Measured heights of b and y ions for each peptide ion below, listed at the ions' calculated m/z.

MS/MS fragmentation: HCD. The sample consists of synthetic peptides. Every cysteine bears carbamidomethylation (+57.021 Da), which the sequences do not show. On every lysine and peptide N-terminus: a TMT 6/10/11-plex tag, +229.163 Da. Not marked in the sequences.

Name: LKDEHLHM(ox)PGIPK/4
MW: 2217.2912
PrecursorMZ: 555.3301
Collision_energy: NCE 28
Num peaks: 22
237.168 19 y2++
370.747 13 y5++
376.276 6 y1
398.913 1 b6+++
408.273 9 b3++
444.265 9 y6++
444.599 34 b7+++
472.794 3 b4++
473.328 100 y2
493.611 78 b8+++
512.794 3 y7++
525.962 2 b9+++
541.324 21 b5++
544.969 50 b10+++
582.664 44 b11+++
586.413 4 y3
597.866 22 b6++
643.434 3 y4
666.395 23 b7++
739.913 14 b8++
816.950 1 b10++
873.492 3 b11++

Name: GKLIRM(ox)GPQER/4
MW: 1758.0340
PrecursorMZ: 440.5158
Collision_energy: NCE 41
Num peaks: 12
175.119 97 y1
265.140 15 y4++
287.192 5 b1
304.162 12 y2
322.728 45 b2++
342.911 12 b5+++
379.270 100 b3++
410.930 5 b7+++
432.220 22 y3
435.812 56 b4++
529.273 43 y4
586.294 59 y5